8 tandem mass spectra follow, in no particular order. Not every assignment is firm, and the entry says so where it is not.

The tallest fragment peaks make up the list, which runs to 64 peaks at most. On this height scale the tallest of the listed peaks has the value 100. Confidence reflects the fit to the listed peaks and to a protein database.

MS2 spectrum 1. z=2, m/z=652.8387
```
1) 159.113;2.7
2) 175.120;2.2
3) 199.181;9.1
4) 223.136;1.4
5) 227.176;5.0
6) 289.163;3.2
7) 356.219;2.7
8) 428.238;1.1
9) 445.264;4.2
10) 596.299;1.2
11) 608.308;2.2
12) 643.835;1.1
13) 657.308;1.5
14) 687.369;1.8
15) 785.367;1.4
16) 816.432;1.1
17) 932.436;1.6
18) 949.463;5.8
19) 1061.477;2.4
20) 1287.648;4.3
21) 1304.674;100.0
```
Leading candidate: LLEFQNDRGGR (99%)
Explained peaks:
| m/z | ion |
|---|---|
| 175.120 | y1+ |
| 199.181 | a2+ |
| 227.176 | b2+ |
| 289.163 | y3+ |
| 356.219 | b3+ |
| 428.238 | y4-NH3+ |
| 445.264 | y4+ |
| 596.299 | y10++ |
| 643.835 | parent-H2O++ |
| 657.308 | y6-NH3+ |
| 785.367 | y7-NH3+ |
| 932.436 | y8-NH3+ |
| 949.463 | y8+ |
| 1061.477 | y9-NH3+ |
| 1304.674 | parent+ |

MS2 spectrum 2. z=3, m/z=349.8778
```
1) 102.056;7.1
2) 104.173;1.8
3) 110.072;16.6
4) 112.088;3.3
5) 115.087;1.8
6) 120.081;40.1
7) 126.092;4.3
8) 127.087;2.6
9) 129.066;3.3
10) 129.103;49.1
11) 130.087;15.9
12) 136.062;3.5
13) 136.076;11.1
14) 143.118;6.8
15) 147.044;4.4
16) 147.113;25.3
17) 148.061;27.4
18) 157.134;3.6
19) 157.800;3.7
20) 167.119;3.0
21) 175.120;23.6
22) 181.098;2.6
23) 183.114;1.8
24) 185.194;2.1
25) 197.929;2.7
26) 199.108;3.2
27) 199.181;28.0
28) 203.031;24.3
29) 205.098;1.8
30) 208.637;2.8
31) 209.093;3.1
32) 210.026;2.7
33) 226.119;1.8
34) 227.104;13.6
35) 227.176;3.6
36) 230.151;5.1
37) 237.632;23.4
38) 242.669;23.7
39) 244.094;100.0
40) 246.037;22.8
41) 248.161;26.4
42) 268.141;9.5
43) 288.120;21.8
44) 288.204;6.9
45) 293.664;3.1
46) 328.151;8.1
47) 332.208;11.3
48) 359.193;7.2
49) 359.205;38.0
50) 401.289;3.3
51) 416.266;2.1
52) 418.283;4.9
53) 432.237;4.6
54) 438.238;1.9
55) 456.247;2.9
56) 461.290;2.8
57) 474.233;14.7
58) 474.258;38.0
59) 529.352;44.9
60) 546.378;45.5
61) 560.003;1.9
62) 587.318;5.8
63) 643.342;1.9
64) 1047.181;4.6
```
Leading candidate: KKGFLPETK (99%)
Explained peaks:
| m/z | ion |
|---|---|
| 102.056 | imm(E) |
| 120.081 | imm(F) |
| 129.103 | b2++ |
| 130.087 | y1-NH3+ |
| 147.113 | y1+ |
| 230.151 | y2-H2O+ |
| 237.632 | y4++ |
| 248.161 | y2+ |
| 328.151 | int PET |
| 359.193 | y3-H2O+ |
| 456.247 | y4-H2O+ |
| 461.290 | b4+ |
| 474.258 | y4+ |

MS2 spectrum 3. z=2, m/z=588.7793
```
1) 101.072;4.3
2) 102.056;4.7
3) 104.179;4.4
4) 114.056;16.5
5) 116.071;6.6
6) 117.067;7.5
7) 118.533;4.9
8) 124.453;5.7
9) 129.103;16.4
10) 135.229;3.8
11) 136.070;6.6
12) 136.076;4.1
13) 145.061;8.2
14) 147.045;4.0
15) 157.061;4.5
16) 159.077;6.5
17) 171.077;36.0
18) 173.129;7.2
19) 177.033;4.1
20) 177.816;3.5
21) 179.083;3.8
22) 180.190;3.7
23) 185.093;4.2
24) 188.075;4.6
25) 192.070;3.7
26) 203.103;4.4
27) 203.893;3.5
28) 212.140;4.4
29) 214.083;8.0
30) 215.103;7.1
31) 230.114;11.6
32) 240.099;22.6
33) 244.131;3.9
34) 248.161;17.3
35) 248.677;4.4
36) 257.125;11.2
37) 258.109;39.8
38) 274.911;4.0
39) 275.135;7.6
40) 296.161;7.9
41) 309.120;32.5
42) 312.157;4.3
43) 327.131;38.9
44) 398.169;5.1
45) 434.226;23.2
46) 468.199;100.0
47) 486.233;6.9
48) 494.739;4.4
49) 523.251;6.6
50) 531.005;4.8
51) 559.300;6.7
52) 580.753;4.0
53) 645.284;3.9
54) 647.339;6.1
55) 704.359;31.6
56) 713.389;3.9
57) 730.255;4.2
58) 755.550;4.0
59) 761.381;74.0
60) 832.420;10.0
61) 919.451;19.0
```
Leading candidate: (ac)-AGSSAGGGGVGETK (99%)
Explained peaks:
| m/z | ion |
|---|---|
| 102.056 | imm(E) |
| 114.056 | b1+ |
| 117.067 | int GS-CO |
| 129.103 | y1-H2O+ |
| 145.061 | int GS |
| 159.077 | int SA |
| 171.077 | b2+ |
| 230.114 | a3+ |
| 240.099 | b3-H2O+ |
| 248.161 | y2+ |
| 258.109 | b3+ |
| 327.131 | b4-H2O+ |
| 398.169 | b5-H2O+ |
| 434.226 | y4+ |
| 494.739 | y12-H2O++ |
| 523.251 | y13-H2O++ |
| 647.339 | y7+ |
| 704.359 | y8+ |
| 761.381 | y9+ |
| 832.420 | y10+ |
| 919.451 | y11+ |

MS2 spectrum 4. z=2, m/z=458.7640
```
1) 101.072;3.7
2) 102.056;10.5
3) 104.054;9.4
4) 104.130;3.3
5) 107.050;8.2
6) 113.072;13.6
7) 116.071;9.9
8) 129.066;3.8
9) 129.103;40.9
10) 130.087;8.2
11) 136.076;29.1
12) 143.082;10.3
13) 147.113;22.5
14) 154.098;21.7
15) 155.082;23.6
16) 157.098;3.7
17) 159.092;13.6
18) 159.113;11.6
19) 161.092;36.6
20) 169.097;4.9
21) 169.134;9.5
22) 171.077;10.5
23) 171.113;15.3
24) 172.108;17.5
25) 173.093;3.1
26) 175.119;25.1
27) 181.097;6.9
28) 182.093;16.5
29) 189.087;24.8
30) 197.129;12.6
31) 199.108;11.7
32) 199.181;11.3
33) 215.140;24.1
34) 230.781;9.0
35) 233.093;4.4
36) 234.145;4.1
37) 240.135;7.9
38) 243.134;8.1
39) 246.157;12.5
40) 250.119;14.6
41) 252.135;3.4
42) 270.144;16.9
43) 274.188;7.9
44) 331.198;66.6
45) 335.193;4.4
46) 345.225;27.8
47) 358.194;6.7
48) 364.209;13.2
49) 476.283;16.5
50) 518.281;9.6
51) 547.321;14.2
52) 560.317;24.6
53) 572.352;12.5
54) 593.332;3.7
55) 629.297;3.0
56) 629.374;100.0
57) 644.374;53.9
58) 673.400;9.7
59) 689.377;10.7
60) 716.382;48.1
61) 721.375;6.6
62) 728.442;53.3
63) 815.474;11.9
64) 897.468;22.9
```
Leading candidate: TSVGNIAVR (99%)
Explained peaks:
| m/z | ion |
|---|---|
| 161.092 | a2+ |
| 171.077 | b2-H2O+ |
| 175.119 | y1+ |
| 189.087 | b2+ |
| 270.144 | b3-H2O+ |
| 274.188 | y2+ |
| 345.225 | y3+ |
| 572.352 | y5+ |
| 629.374 | y6+ |
| 728.442 | y7+ |
| 815.474 | y8+ |

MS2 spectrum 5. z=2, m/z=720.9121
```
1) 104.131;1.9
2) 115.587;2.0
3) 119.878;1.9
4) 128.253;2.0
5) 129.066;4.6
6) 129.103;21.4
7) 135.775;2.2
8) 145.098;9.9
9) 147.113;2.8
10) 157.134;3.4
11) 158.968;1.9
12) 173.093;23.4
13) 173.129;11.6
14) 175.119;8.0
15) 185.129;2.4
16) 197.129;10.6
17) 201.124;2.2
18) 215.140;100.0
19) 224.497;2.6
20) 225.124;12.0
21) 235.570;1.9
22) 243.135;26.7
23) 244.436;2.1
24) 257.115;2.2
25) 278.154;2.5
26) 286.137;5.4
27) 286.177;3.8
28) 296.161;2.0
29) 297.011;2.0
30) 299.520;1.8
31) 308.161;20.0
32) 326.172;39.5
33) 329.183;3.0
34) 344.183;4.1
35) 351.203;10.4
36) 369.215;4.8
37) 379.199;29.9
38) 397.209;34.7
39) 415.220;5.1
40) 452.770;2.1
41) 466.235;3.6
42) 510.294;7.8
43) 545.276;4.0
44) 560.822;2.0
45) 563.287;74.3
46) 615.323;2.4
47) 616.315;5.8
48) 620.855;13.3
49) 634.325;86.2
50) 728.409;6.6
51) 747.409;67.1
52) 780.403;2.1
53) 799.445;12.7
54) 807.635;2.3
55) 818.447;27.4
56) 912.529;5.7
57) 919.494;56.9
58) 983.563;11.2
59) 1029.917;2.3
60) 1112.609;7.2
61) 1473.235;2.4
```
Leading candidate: TVKEALALANGTPR (90%)
Explained peaks:
| m/z | ion |
|---|---|
| 173.129 | a2+ |
| 175.119 | y1+ |
| 201.124 | b2+ |
| 615.323 | y6+ |
| 620.855 | y12++ |
| 728.409 | y7+ |
| 799.445 | y8+ |
| 912.529 | y9+ |
| 983.563 | y10+ |
| 1112.609 | y11+ |

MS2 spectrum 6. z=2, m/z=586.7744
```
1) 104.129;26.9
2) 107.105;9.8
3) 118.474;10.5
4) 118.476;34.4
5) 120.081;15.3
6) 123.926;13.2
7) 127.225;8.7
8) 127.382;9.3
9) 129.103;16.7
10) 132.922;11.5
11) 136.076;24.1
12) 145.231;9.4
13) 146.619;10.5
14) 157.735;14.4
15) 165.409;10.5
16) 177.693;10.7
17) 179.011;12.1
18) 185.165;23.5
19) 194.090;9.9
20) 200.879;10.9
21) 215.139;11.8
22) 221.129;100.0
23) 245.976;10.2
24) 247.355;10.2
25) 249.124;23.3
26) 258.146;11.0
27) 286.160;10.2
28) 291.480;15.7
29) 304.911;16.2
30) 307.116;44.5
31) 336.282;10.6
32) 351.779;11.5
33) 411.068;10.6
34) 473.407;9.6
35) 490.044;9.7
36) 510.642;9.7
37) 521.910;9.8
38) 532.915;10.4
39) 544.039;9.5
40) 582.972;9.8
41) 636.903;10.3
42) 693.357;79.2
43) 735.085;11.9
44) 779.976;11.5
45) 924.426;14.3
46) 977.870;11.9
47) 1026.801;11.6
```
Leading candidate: TFAC(cam)PSSFQK (60%)
Explained peaks:
| m/z | ion |
|---|---|
| 120.081 | imm(F) |
| 129.103 | y1-H2O+ |
| 221.129 | a2+ |
| 249.124 | b2+ |
| 258.146 | y2-NH3+ |
| 693.357 | y6+ |
| 924.426 | y8+ |

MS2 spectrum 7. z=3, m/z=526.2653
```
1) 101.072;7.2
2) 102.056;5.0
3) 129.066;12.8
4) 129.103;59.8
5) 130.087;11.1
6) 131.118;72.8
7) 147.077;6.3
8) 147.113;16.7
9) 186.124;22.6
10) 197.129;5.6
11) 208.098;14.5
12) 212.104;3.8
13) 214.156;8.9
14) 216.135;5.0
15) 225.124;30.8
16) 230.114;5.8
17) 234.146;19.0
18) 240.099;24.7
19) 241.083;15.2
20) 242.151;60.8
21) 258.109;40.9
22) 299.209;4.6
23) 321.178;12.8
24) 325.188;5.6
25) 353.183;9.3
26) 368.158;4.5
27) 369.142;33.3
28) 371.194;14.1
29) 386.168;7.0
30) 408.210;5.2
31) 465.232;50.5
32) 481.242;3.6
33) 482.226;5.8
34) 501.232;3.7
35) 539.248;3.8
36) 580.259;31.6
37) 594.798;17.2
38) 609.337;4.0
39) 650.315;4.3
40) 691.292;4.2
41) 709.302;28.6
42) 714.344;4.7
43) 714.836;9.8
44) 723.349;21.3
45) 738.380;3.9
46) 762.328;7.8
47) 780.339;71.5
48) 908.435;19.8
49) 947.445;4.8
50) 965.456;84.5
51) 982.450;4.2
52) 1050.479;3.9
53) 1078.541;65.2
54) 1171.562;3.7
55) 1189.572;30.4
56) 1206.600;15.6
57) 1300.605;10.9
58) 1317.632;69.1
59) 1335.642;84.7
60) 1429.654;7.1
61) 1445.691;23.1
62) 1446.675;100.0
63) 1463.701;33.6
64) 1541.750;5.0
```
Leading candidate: LQEQLGKAEDGSSSK (99%)
Explained peaks:
| m/z | ion |
|---|---|
| 101.072 | imm(Q) |
| 102.056 | imm(E) |
| 129.103 | y1-H2O+ |
| 130.087 | y1-NH3+ |
| 147.113 | y1+ |
| 186.124 | int GK |
| 214.156 | a2+ |
| 216.135 | y2-H2O+ |
| 225.124 | b2-NH3+ |
| 230.114 | int QE-CO |
| 234.146 | y2+ |
| 240.099 | int QE-H2O |
| 242.151 | b2+ |
| 258.109 | int QE |
| 299.209 | int LGK |
| 321.178 | y3+ |
| 353.183 | b3-H2O+ |
| 368.158 | int QEQ-H2O |
| 371.194 | b3+ |
| 386.168 | int QEQ |
| 408.210 | y4+ |
| 465.232 | y5+ |
| 481.242 | b4-H2O+ |
| 482.226 | b4-NH3+ |
| 580.259 | y6+ |
| 594.798 | y12-H2O++ |
| 691.292 | y7-H2O+ |
| 709.302 | y7+ |
| 723.349 | y14-H2O++ |
| 762.328 | y8-H2O+ |
| 780.339 | y8+ |
| 908.435 | y9+ |
| 947.445 | y10-H2O+ |
| 965.456 | y10+ |
| 1078.541 | y11+ |
| 1189.572 | y12-NH3+ |
| 1206.600 | y12+ |
| 1317.632 | y13-H2O+ |
| 1335.642 | y13+ |
| 1445.691 | y14-H2O+ |
| 1446.675 | y14-NH3+ |
| 1463.701 | y14+ |

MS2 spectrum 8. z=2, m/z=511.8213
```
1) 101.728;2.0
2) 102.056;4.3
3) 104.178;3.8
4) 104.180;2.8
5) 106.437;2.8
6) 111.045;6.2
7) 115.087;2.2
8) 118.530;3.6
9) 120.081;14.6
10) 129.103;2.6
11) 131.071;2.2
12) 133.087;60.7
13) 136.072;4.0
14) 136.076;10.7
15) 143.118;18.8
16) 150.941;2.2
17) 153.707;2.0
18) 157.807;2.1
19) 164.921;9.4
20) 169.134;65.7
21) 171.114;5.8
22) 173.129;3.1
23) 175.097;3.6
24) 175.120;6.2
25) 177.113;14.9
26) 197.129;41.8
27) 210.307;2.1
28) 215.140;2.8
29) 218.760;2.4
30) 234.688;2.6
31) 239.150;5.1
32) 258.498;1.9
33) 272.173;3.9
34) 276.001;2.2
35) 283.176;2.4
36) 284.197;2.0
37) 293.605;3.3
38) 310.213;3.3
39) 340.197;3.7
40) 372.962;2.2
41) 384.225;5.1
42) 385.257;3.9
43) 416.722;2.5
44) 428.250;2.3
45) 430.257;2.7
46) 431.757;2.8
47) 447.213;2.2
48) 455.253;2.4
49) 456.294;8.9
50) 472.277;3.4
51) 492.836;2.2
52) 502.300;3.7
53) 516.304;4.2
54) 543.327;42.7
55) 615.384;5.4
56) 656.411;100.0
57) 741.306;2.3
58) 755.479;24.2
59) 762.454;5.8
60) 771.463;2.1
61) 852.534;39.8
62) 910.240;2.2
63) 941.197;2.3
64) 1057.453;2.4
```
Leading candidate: GLPVLSALPR (99%)
Explained peaks:
| m/z | ion |
|---|---|
| 143.118 | a2+ |
| 169.134 | int PV-CO |
| 171.114 | b2+ |
| 175.120 | y1+ |
| 197.129 | int PV |
| 272.173 | y2+ |
| 310.213 | int LPV |
| 385.257 | y3+ |
| 456.294 | y4+ |
| 543.327 | y5+ |
| 656.411 | y6+ |
| 755.479 | y7+ |
| 852.534 | y8+ |

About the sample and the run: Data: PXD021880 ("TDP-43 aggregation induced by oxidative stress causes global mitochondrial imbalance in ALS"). Origin (species): Mus musculus. Protein digestion was performed with trypsin. Instrument = Q Exactive HF. Charge deconvolution was applied to those fragments whose charge was readable.